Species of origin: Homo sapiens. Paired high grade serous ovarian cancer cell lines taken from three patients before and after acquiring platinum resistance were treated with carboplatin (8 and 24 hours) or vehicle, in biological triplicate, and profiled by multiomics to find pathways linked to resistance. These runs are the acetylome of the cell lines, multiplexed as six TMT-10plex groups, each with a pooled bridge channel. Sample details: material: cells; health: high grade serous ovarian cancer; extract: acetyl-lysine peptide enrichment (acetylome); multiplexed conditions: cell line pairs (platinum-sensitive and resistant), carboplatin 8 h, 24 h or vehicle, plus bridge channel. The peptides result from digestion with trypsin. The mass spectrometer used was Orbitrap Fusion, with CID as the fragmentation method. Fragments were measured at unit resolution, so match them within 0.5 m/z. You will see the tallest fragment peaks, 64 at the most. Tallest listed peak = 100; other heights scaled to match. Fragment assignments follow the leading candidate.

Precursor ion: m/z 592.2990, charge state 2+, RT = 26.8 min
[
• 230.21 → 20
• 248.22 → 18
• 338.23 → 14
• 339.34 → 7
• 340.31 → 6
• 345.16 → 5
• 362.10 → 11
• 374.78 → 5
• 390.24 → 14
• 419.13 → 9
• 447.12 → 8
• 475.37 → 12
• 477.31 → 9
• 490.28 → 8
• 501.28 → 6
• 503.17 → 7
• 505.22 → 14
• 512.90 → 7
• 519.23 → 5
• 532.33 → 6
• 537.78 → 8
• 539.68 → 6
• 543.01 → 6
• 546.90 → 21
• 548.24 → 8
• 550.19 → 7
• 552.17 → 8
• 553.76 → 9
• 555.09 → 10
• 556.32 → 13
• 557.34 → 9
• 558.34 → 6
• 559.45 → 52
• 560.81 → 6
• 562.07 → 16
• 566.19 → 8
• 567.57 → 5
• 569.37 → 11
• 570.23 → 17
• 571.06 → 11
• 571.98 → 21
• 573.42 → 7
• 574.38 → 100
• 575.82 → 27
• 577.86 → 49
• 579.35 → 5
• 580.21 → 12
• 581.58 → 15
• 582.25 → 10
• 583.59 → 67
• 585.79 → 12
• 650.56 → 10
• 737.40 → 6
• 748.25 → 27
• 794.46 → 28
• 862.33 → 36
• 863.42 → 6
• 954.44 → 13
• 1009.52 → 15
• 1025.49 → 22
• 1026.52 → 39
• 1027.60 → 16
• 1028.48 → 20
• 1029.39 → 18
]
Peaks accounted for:
737.40,y5+
794.46,y6+
390.24,b1+
447.12,b2+
748.25,b4+
862.33,b5+
1009.52,b6+
362.10,a1+
550.19,a3+
419.13,a2+ or y3-NH3+
583.59,p-H2O++
863.42,b5+ 13C
Match: (+229.16)-C(+57.02)GMK(+42.01)NFR (prob. 99%)
Mods: a TMT 6/10/11-plex tag on the N-terminus, carbamidomethylation on C1 and acetylation on K4 | Theoretical neutral mass: 1182.5841 Da | Precursor error: -0.5 ppm | Cleavages seen: 5 of 6 | Protein: Ubiquitin-conjugating enzyme E2 L3 (UBE2L3, P68036) | Taxon: Homo sapiens | Neutral mass: 1182.583 Da